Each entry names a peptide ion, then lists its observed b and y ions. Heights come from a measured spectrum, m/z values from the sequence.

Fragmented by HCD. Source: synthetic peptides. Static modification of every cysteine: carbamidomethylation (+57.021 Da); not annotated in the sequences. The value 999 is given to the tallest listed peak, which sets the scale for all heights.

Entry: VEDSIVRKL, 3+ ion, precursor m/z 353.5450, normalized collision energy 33
-----
> 132.10 <106> y1
> 229.12 <52> b2
> 260.20 <83> y2
> 314.73 <51> y5 2+
> 358.24 <100> y6 2+
> 415.76 <52> y7 2+
> 416.30 <252> y3
> 480.28 <25> y8 2+
> 515.37 <999> y4
> 628.45 <310> y5
> 715.48 <401> y6
> 830.51 <158> y7
-----

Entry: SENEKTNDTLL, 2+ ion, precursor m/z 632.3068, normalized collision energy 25
-----
> 132.10 <260> y1
> 217.08 <441> b2
> 245.19 <611> y2
> 331.12 <94> b3
> 346.23 <33> y3
> 402.18 <31> b7 2+
> 459.69 <151> b8 2+
> 460.17 <134> b4
> 461.26 <10> y4
> 510.22 <999> b9 2+
> 524.27 <17> y9 2+
> 566.76 <250> b10 2+
> 588.26 <70> b5
> 676.35 <17> y6
> 689.31 <76> b6
> 803.35 <169> b7
> 918.38 <190> b8
> 933.49 <51> y8
> 1019.43 <943> b9
> 1047.53 <236> y9
> 1132.51 <229> b10
-----

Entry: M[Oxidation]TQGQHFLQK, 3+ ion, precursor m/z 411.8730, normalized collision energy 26
-----
> 147.11 <544> y1
> 249.09 <105> b2
> 275.17 <219> y2
> 336.70 <416> y5 2+
> 388.26 <294> y3
> 400.72 <65> y6 2+
> 429.24 <999> y7 2+
> 434.17 <92> b4
> 493.26 <536> y8 2+
> 535.32 <398> y4
> 543.79 <415> y9 2+
> 672.38 <295> y5
> 857.46 <172> y7
-----

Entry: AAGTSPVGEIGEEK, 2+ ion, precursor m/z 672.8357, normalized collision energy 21
-----
> 143.08 <77> b2
> 147.11 <72> y1
> 200.10 <75> b3
> 276.16 <82> y2
> 301.15 <220> b4
> 388.18 <216> b5
> 462.22 <113> y4
> 479.25 <397> y9 2+
> 522.76 <230> y10 2+
> 573.29 <92> y11 2+
> 575.30 <77> y5
> 584.30 <88> b7
> 601.80 <251> y12 2+
> 637.32 <93> y13 2+
> 761.37 <279> y7
> 860.44 <65> y8
> 883.45 <47> b10
> 957.49 <999> y9
> 1044.52 <341> y10
> 1202.59 <94> y12
-----

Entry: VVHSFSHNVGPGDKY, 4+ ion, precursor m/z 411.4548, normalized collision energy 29
-----
> 168.61 <3> b3 2+
> 182.08 <70> y1
> 199.14 <59> b2
> 265.47 <5> b7 3+
> 290.14 <366> y5 2+
> 303.48 <213> b8 3+
> 310.18 <188> y2
> 318.65 <32> y6 2+
> 336.20 <130> b3
> 336.51 <28> b9 3+
> 355.51 <21> b10 3+
> 397.70 <326> b7 2+
> 423.24 <24> b4
> 425.20 <97> y3
> 425.21 <97> y8 2+
> 454.72 <999> b8 2+
> 482.22 <524> y4
> 482.22 <524> y13 3+
> 493.74 <10> y9 2+
> 504.26 <162> b9 2+
> 515.25 <64> y14 3+
> 532.77 <404> b10 2+
> 537.25 <16> y10 2+
> 570.30 <8> b5
> 579.28 <303> y5
> 581.29 <9> b11 2+
> 610.79 <6> y11 2+
> 636.30 <138> y6
> 654.30 <48> y12 2+
> 657.34 <37> b6
> 667.32 <6> b13 2+
> 722.83 <4> y13 2+
> 735.37 <17> y7
> 794.39 <31> b7
> 849.41 <12> y8
> 908.44 <15> b8
-----

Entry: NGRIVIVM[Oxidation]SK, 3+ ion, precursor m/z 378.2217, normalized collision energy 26
-----
> 147.11 <144> y1
> 221.13 <25> b4 2+
> 234.14 <195> y2
> 240.63 <53> y4 2+
> 270.67 <20> b5 2+
> 297.17 <95> y5 2+
> 328.17 <194> b3
> 381.18 <376> y3
> 441.26 <307> b4
> 480.25 <999> y4
> 509.81 <403> y9 2+
> 540.33 <466> b5
> 593.33 <712> y5
> 653.41 <81> b6
> 692.40 <50> y6
-----

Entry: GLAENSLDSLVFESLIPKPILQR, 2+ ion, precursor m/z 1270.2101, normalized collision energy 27
-----
> 175.12 <69> y1
> 416.26 <51> y3
> 626.40 <294> y5
> 800.38 <59> b8
> 851.55 <999> y7
> 870.52 <65> y15 2+
> 964.63 <188> y8
> 1077.71 <87> y9
> 1085.12 <52> y19 2+
> 1099.56 <79> b11
> 1164.75 <135> y10
> 1293.79 <86> y11
> 1440.86 <242> y12
> 1539.93 <161> y13
> 1575.79 <58> b15
> 1653.01 <55> y14
> 1688.87 <118> b16
-----